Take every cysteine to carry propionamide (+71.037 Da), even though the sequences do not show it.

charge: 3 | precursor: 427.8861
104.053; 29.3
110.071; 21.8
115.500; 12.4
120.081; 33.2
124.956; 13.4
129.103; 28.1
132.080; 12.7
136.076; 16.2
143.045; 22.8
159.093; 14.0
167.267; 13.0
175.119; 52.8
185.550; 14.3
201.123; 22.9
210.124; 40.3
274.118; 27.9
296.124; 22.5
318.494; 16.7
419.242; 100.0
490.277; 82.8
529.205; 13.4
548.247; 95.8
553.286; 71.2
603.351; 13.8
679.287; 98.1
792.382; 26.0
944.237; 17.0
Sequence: RFEDMIAPFR
Confidence: near certain
Calculated monoisotopic mass: 1280.6336 Da
Matched intensity: 57%
Order not fixed by the main ion series: R1-D4, P8-F9
Fragment ions:
| m/z | ion |
|---|---|
| 104.053 | immonium M |
| 120.081 | immonium F |
| 175.119 | y1 |
| 210.124 | y3 2+ |
| 419.242 | y3 |
| 490.277 | y4 |
| 548.247 | b4 |
| 679.287 | b5 |

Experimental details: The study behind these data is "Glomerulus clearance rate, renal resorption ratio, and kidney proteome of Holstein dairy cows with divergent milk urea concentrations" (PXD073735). Organism: Bos taurus. For digestion, trypsin was used. Analysis was carried out on Q Exactive HF.